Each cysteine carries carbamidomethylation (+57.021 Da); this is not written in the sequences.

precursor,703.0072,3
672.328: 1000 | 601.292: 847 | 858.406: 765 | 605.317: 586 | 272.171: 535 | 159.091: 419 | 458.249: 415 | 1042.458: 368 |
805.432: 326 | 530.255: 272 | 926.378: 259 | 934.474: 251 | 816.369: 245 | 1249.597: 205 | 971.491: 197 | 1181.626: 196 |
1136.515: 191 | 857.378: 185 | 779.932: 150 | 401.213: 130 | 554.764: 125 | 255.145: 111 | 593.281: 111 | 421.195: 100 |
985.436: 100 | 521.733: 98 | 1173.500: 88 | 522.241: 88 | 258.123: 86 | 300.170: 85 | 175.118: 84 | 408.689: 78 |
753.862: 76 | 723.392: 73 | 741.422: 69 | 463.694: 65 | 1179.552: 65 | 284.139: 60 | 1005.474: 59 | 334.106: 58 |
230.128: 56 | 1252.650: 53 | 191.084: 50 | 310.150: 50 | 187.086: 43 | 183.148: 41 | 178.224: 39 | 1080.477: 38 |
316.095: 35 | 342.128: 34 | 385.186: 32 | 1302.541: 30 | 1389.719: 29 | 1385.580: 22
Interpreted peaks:
- y1 +R, 175.118
- y2 +P, 272.171
- y3 +E, 401.213
- y4 +E, 530.255
- y5 +A, 601.292
- y6 +A, 672.328
- y7 +W, 858.406
- y8 +L, 971.491
- y10 +PI, 1181.626
- y12 +HA, 1389.719
- b3 +MSD, 334.106
- b8, 926.378
- b8²⁺, 463.694
- b10 +PI, 1136.515
- b11 +L, 1249.597
- b13²⁺ +WA, 753.862
- y2-NH3, 255.145
- y7-NH3²⁺, 421.195
- b3-H2O, 316.095
- a2, 191.084
- WA-CO internal, 230.128
- WA internal, 258.123
- PW internal, 284.139
- LW internal, 300.170
- THA internal, 310.150
- PWT internal, 385.186
- PWTH internal, 522.241
- PWTHA internal, 593.281
- Imm-W, 159.091
Shortlist:
1. MSDPWTHAPILWAAEEPR 0.99
Mods: none
Molecular formula: C96H139N25O27S
Calculated mass: 2105.9993 Da
Error: +0.2 ppm
Share of listed intensity explained: 63%
Backbone bonds with an ion: 11 of 17
Precursor neutral mass: 2106.000 Da
Further peaks fit a co-eluting peptide: MRPEDIDAGGMETVFPWR (3+), giving y3 458.249, y4 605.317, y6 805.432, b7 857.378, y7 934.474, b9 985.436, b10 1042.458, b11 1173.500, y10 1179.552, b12 1302.541

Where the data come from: The sample was prepared from Mycolicibacterium smegmatis. Sample conditions: material: cells; genotype: ApeB-FLAG; treatment: anhydrotetracycline induction; dose: 10 ng/mL anhydrotetracycline; time: stationary phase (24 h); medium: Middlebrook 7H9 with 0.2% glycerol and 0.05% Tween 80; extract: anti-FLAG immunoprecipitation eluate. Proteins were subjected to digestion with trypsin. Instrument and fragmentation method: Orbitrap Fusion Lumos, HCD.